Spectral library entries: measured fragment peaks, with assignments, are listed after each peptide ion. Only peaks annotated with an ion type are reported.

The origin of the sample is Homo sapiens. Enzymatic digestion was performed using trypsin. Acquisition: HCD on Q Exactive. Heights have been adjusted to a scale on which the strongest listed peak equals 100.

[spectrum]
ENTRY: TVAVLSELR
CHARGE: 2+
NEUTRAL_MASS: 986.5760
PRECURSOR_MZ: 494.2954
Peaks
143.12(6) = int(VA-CO)
158.09(1) = y1-NH3
171.11(5) = int(VA)
173.13(84) = a2
175.12(7) = y1
201.12(32) = b2
254.15(1) = b3-H2O
271.18(2) = y2-NH3
272.16(18) = b3
284.20(1) = int(AVL)
288.20(11) = y2
312.15(1) = int(LSE-H2O)
330.17(2) = int(LSE)
343.23(2) = a4
371.23(3) = b4
417.25(2) = y3
487.25(1) = y4-NH3
504.28(15) = y4
600.33(1) = y5-NH3
617.36(33) = y5
716.43(23) = y6
769.46(2) = y7-H2O
770.44(2) = y7-NH3
787.46(100) = y7
886.53(1) = y8
Probability correct: 0.99

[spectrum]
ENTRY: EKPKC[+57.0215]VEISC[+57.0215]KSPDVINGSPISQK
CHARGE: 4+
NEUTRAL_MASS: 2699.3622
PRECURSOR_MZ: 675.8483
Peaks
101.07(5) = Q immonium
102.06(8) = a1
129.10(73) = y1-H2O
147.11(15) = y1
157.10(5) = int(SP-CO)
167.08(6) = int(SP-H2O)
172.07(7) = int(NG)
185.09(11) = int(SP)
201.12(6) = int(IS)
213.09(9) = int(PD)
216.10(5) = int(SQ)
226.15(11) = int(KP)
228.13(6) = int(IN)
240.13(36) = b2-H2O
258.14(9) = b2
275.17(5) = y2
286.67(19) = y5^2
312.16(8) = int(PDV)
362.20(39) = y3
426.24(5) = int(PISQ)
475.29(5) = y4
527.28(5) = b9-H2O^2
553.60(6) = b14^3
572.34(89) = y5
586.62(7) = b15^3
614.29(10) = int(PKC[+57.0215]VE)
659.37(15) = y6
698.39(5) = y7-H2O
714.85(7) = b12-H2O^2
716.39(52) = y7
727.38(13) = int(PKC[+57.0215]VEI)
812.43(6) = y8-H2O
813.41(26) = y8-NH3
815.41(9) = y15^2
820.89(22) = b14-H2O^2
829.90(37) = b14^2
830.44(100) = y8
853.43(8) = b7-H2O
870.42(35) = b15-H2O^2
879.42(95) = b15^2
926.49(8) = y9-NH3
935.98(10) = b16^2
943.52(11) = y9
966.51(7) = b8-H2O
984.52(12) = b8
Probability correct: 0.99

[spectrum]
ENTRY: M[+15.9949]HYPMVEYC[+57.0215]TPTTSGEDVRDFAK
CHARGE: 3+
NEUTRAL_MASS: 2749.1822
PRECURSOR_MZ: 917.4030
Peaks
110.07(73) = H immonium
129.10(48) = y1-H2O
130.09(9) = y1-NH3
133.04(12) = C(cam) immonium
136.08(36) = Y immonium
147.11(19) = y1
171.11(7) = int(TP-CO)
181.10(9) = int(TP-H2O)
199.11(8) = int(TP)
218.15(9) = y2
221.10(56) = b2-CH4SO
229.10(14) = int(PM)
267.09(7) = b2-H2O
285.10(100) = b2
328.17(11) = int(PMV)
365.22(15) = y3
384.17(37) = b3-CH4SO
448.16(100) = b3
452.69(9) = b7^2
457.21(17) = int(PMVE)
612.80(8) = y11^2
620.27(14) = int(PMVEY)
676.26(12) = b5
711.85(43) = y13^2
735.41(39) = y6
762.37(9) = y14^2
775.32(19) = b6
850.44(11) = y7
904.37(40) = b7
923.92(11) = y16^2
988.43(8) = y17^2
1036.51(27) = y9
1037.97(10) = y18^2
1067.43(16) = b8
1105.52(15) = y10-H2O
1123.54(39) = y10
1143.01(7) = y20-H2O^2
1152.02(80) = y20^2
1224.58(23) = y11
1227.46(9) = b9
1233.55(21) = y21^2
1310.50(7) = b10-H2O
1325.63(15) = y12
1328.50(8) = b10
1404.68(11) = y13-H2O
1422.68(90) = y13
1523.73(21) = y14
1683.76(13) = y15
Probability correct: 0.99

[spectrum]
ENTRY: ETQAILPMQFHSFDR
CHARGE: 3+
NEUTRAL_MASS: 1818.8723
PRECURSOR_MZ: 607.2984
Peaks
101.07(24) = Q immonium
102.06(5) = a1
104.05(3) = M immonium
110.07(4) = H immonium
120.08(8) = F immonium
157.13(8) = int(AI-CO)
172.11(4) = int(QA-CO)
175.12(17) = y1
183.15(4) = int(LP-CO)
185.13(12) = int(AI)
199.18(9) = int(IL-CO)
200.10(6) = int(QA)
201.11(12) = int(PM-CO)
203.10(7) = a2
211.14(5) = int(LP)
212.10(4) = int(TQ-H2O)
213.09(10) = b2-H2O
227.17(3) = int(IL)
229.10(8) = int(PM)
230.11(5) = int(TQ)
231.10(2) = b2
301.15(3) = int(TQA)
313.19(6) = int(QAI)
341.15(41) = b3-H2O
357.16(14) = int(PMQ)
359.15(5) = b3
404.69(1) = y6^2
412.18(25) = b4-H2O
430.19(5) = b4
437.21(4) = y3
459.71(4) = y7-H2O^2
460.21(6) = y7-NH3^2
468.72(5) = y7^2
504.23(4) = int(PMQF)
524.25(19) = y4
534.24(16) = y8^2
573.76(5) = y9-H2O^2
574.25(6) = y9-NH3^2
582.77(100) = y9^2
630.30(3) = y10-H2O^2
639.31(30) = y10^2
641.29(3) = int(PMQFH)
661.30(23) = y5
808.37(28) = y6
919.41(4) = y7-NH3
936.43(27) = y7
1067.47(18) = y8
1147.50(2) = y9-NH3
1164.52(53) = y9
1277.61(5) = y10
Probability correct: 0.99

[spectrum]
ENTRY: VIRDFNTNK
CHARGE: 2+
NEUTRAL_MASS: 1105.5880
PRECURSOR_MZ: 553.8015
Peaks
120.08(3) = F immonium
129.10(100) = y1-H2O
130.09(22) = y1-NH3
147.11(35) = y1
185.16(16) = a2
213.16(3) = b2
243.14(2) = y2-H2O
244.13(11) = y2-NH3
261.16(21) = y2
345.18(3) = y3-NH3
362.20(3) = y3
369.26(3) = b3
447.72(2) = y7^2
467.26(3) = b4-NH3
484.29(16) = b4
504.27(3) = y8^2
533.24(2) = int(RDFN)
544.80(4) = precursor-H2O^2
545.29(26) = precursor-NH3^2
631.35(10) = b5
717.40(3) = a6
745.40(39) = b6
818.45(25) = a7
828.44(13) = b7-H2O
846.44(24) = b7
877.41(9) = y7-NH3
894.44(3) = y7
932.49(8) = a8
943.46(5) = b8-NH3
960.49(36) = b8
Probability correct: 0.99

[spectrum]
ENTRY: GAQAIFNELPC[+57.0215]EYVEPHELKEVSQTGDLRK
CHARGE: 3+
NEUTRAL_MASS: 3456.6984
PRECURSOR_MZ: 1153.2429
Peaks
101.07(16) = a2
120.08(3) = F immonium
129.07(5) = b2
129.10(7) = y1-H2O
147.11(3) = y1
200.10(7) = int(AQ)
257.12(31) = b3
258.09(3) = int(PC[+57.0215])
262.12(2) = int(FN)
300.17(5) = a4
313.19(3) = int(QAI)
328.16(49) = b4
387.13(4) = int(PC[+57.0215]E)
391.16(6) = int(FNE)
413.25(6) = a5
416.30(24) = y3
441.25(15) = b5
504.24(4) = int(IFNE)
550.19(4) = int(PC[+57.0215]EY)
588.31(4) = b6
649.26(3) = int(PC[+57.0215]EYV)
685.33(4) = b7-NH3
778.30(5) = int(PC[+57.0215]EYVE)
814.37(9) = b8-NH3
831.40(6) = b8
868.96(12) = y15^2
904.48(8) = y8
927.46(3) = b9-NH3
933.48(3) = y16^2
944.48(5) = b9
1003.56(4) = y9
1064.55(3) = y18^2
1065.05(5) = y18^2 M+1
1132.60(6) = y10
1248.61(3) = y21-H2O^2
1249.11(9) = y21-NH3^2
1257.62(42) = y21^2
1258.12(100) = y21^2 M+1
1260.68(3) = y11
1277.60(4) = b22^2
1305.64(3) = y22-NH3^2
1314.16(10) = y22^2
1314.66(29) = y22^2 M+1
1370.17(4) = y23-NH3^2
1373.78(4) = y12
1378.67(4) = y23^2
1379.18(10) = y23^2 M+1
1435.70(8) = b25^2
1500.74(3) = y25-NH3^2
1509.25(12) = y25^2
1565.77(3) = y26^2
1736.93(13) = y15
1865.96(3) = y16
1866.96(4) = y16 M+1
Probability correct: 0.99